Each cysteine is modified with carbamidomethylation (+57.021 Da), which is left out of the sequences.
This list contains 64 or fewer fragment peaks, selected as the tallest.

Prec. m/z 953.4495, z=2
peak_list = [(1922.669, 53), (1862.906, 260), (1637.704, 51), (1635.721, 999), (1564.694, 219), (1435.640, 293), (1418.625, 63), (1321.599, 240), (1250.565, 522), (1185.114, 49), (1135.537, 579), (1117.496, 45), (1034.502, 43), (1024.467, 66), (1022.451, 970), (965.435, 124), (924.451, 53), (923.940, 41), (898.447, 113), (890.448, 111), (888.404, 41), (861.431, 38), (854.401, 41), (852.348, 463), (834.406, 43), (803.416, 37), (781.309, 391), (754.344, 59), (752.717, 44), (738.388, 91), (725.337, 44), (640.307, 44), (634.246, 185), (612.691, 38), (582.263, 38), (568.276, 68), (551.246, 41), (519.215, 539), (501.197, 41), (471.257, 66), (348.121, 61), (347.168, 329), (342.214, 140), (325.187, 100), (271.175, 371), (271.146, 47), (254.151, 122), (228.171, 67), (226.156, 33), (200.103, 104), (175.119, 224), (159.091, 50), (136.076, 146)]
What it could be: {"VK[Carbamyl]AENADLGLAFDGDGDR": "good, 90%"}
Mods: carbamylation on K2
Molecular formula: C79H124N24O31
Error: -1.0 ppm
Intensity explained: 79%
Backbone bonds with an ion: 14 of 17
Order not fixed by the main ion series: V1-K2, G14-D15, G16-D17
Annotation: 1635.72 = y16+, 1022.45 = y10+, 1135.54 = y11+, 519.22 = y5+, 1250.57 = y12+, 852.35 = y8+, 781.31 = y7+, 271.18 = b2+, 347.17 = y3+, 1435.64 = y14+, 1321.60 = y13+, 175.12 = y1+, 1564.69 = y15+, 634.25 = y6+, 342.21 = b3+, 965.44 = y9+, 254.15 = b2-NH3+, 325.19 = b3-NH3+, 568.28 = y11++, 471.26 = b4+, 1418.63 = y14-NH3+, 754.34 = b7-NH3+, 924.45 = b9-NH3+

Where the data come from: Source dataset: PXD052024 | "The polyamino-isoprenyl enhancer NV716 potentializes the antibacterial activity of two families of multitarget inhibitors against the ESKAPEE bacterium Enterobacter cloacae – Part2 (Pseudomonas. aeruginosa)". In terms of species, the sample is from Pseudomonas aeruginosa BWHPSA046. Experimental condition: strain: PAO1; material: total cell lysate; extract: streptavidin enrichment of desthiobiotin-clicked proteins. Digest: trypsin. MS/MS acquired on Q Exactive Plus. Charge deconvolution was applied to those fragments whose charge was readable.